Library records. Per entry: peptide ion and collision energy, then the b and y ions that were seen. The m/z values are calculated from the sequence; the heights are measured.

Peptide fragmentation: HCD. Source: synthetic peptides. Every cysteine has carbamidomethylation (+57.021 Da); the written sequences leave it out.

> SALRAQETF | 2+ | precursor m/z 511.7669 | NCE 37
mz[159.076] = 25 [b2]
mz[166.086] = 94 [y1]
mz[267.134] = 33 [y2]
mz[272.160] = 3 [b3]
mz[314.182] = 3 [b6 2+]
mz[378.704] = 2 [b7 2+]
mz[428.262] = 25 [b4]
mz[499.299] = 13 [b5]
mz[627.357] = 51 [b6]
mz[751.373] = 12 [y6]
mz[756.400] = 100 [b7]
mz[857.448] = 21 [b8]
mz[864.457] = 22 [y7]
mz[935.495] = 3 [y8]

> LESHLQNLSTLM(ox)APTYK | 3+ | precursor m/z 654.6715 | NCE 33
mz[147.113] = 21 [y1]
mz[243.134] = 9 [b2]
mz[310.176] = 16 [y2]
mz[354.687] = 6 [b6 2+]
mz[411.709] = 22 [b7 2+]
mz[420.220] = 10 [y7 2+]
mz[467.225] = 9 [b4]
mz[468.251] = 5 [b8 2+]
mz[508.277] = 82 [y4]
mz[579.314] = 58 [y5]
mz[580.309] = 40 [b5]
mz[708.367] = 32 [b6]
mz[726.349] = 74 [y6]
mz[822.410] = 100 [b7]
mz[839.433] = 33 [y7]
mz[935.495] = 23 [b8]
mz[940.481] = 45 [y8]
mz[1027.513] = 48 [y9]

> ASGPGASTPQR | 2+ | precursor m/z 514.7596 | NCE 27
mz[159.076] = 4 [b2]
mz[175.119] = 4 [y1]
mz[313.151] = 4 [b4]
mz[370.172] = 8 [b5]
mz[400.230] = 19 [y3]
mz[407.214] = 100 [y8 2+]
mz[435.725] = 94 [y9 2+]
mz[441.209] = 10 [b6]
mz[479.241] = 13 [y10 2+]
mz[501.278] = 13 [y4]
mz[588.310] = 49 [y5]
mz[659.347] = 11 [y6]
mz[716.369] = 19 [y7]
mz[813.421] = 12 [y8]
mz[870.443] = 14 [y9]

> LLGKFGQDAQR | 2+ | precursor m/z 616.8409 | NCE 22
mz[175.119] = 10 [y1]
mz[227.175] = 11 [b2]
mz[284.197] = 3 [b3]
mz[303.178] = 3 [y2]
mz[374.215] = 27 [y3]
mz[412.292] = 19 [b4]
mz[475.246] = 12 [y8 2+]
mz[489.242] = 6 [y4]
mz[503.757] = 100 [y9 2+]
mz[559.360] = 18 [b5]
mz[560.299] = 28 [y10 2+]
mz[674.322] = 44 [y6]
mz[744.440] = 3 [b7]
mz[821.390] = 75 [y7]
mz[859.467] = 22 [b8]
mz[930.504] = 3 [b9]
mz[1006.506] = 28 [y9]

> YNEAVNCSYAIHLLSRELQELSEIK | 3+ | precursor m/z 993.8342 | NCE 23
mz[147.113] = 3 [y1]
mz[260.197] = 5 [y2]
mz[278.114] = 27 [b2]
mz[407.156] = 27 [b3]
mz[478.193] = 29 [b4]
mz[577.262] = 21 [b5]
mz[666.362] = 2 [y11 2+]
mz[691.305] = 4 [b6]
mz[722.904] = 3 [y12 2+]
mz[779.446] = 3 [y13 2+]
mz[847.975] = 9 [y14 2+]
mz[940.036] = 5 [y16 2+]
mz[1021.568] = 7 [y17 2+]
mz[1065.084] = 22 [y18 2+]
mz[1145.099] = 25 [y19 2+]
mz[1202.120] = 100 [y20 2+]
mz[1251.655] = 44 [y21 2+]
mz[1287.173] = 31 [y22 2+]
mz[1351.695] = 20 [y23 2+]
mz[1360.653] = 5 [b23 2+]

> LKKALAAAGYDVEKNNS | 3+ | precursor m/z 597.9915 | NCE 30
mz[106.050] = 19 [y1]
mz[220.093] = 11 [y2]
mz[242.186] = 21 [b2]
mz[313.223] = 14 [b6 2+]
mz[334.136] = 12 [y3]
mz[345.674] = 12 [y6 2+]
mz[348.742] = 26 [b7 2+]
mz[384.261] = 41 [b8 2+]
mz[403.188] = 3 [y7 2+]
mz[412.771] = 26 [b9 2+]
mz[441.318] = 15 [b4]
mz[462.231] = 54 [y4]
mz[484.720] = 9 [y8 2+]
mz[494.303] = 29 [b10 2+]
mz[551.816] = 84 [b11 2+]
mz[554.402] = 19 [b5]
mz[591.273] = 99 [y5]
mz[601.351] = 20 [b12 2+]
mz[625.440] = 35 [b6]
mz[665.872] = 12 [b13 2+]
mz[690.342] = 66 [y6]
mz[696.477] = 47 [b7]
mz[729.919] = 8 [b14 2+]
mz[767.514] = 40 [b8]
mz[775.894] = 7 [y15 2+]
mz[786.941] = 14 [b15 2+]
mz[805.369] = 100 [y7]
mz[824.535] = 65 [b9]
mz[839.942] = 2 [y16 2+]
mz[843.962] = 10 [b16 2+]
mz[968.432] = 24 [y8]
mz[987.599] = 11 [b10]
mz[1025.453] = 27 [y9]
mz[1096.491] = 6 [y10]
mz[1102.625] = 18 [b11]
mz[1167.528] = 2 [y11]
mz[1201.694] = 2 [b12]
mz[1330.737] = 3 [b13]

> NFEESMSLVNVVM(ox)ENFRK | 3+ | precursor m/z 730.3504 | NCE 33
mz[147.113] = 44 [y1]
mz[262.119] = 65 [b2]
mz[391.161] = 53 [b3]
mz[470.239] = 17 [y7 2+]
mz[564.325] = 13 [y4]
mz[576.795] = 23 [y9 2+]
mz[626.329] = 15 [y10 2+]
mz[682.871] = 23 [y11 2+]
mz[693.368] = 29 [y5]
mz[726.387] = 33 [y12 2+]
mz[791.908] = 14 [y13 2+]
mz[835.424] = 57 [y14 2+]
mz[840.403] = 50 [y6]
mz[899.945] = 33 [y15 2+]
mz[939.472] = 91 [y7]
mz[964.466] = 52 [y16 2+]
mz[1038.540] = 100 [y8]
mz[1152.583] = 96 [y9]
mz[1251.651] = 48 [y10]
mz[1451.767] = 15 [y12]

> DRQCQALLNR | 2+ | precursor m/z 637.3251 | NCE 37
mz[175.119] = 43 [y1]
mz[272.135] = 34 [b2]
mz[289.162] = 12 [y2]
mz[344.645] = 6 [b5 2+]
mz[380.164] = 10 [b6 2+]
mz[400.194] = 5 [b3]
mz[402.246] = 15 [y3]
mz[436.706] = 2 [b7 2+]
mz[437.732] = 1 [y7 2+]
mz[493.248] = 3 [b8 2+]
mz[501.761] = 1 [y8 2+]
mz[515.330] = 14 [y4]
mz[560.225] = 5 [b4]
mz[579.812] = 100 [y9 2+]
mz[586.367] = 21 [y5]
mz[688.283] = 7 [b5]
mz[714.426] = 15 [y6]
mz[759.320] = 21 [b6]
mz[872.404] = 22 [b7]
mz[874.456] = 21 [y7]
mz[985.488] = 19 [b8]
mz[1002.515] = 20 [y8]
mz[1099.531] = 10 [b9]

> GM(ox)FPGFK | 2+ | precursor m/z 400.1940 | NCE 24
mz[147.113] = 7 [y1]
mz[205.064] = 49 [b2]
mz[224.631] = 1 [y4 2+]
mz[294.181] = 6 [y2]
mz[298.166] = 3 [y5 2+]
mz[351.203] = 11 [y3]
mz[352.133] = 7 [b3]
mz[371.683] = 9 [y6 2+]
mz[448.255] = 61 [y4]
mz[449.185] = 1 [b4]
mz[506.207] = 1 [b5]
mz[595.324] = 100 [y5]
mz[653.275] = 1 [b6]
mz[742.359] = 1 [y6]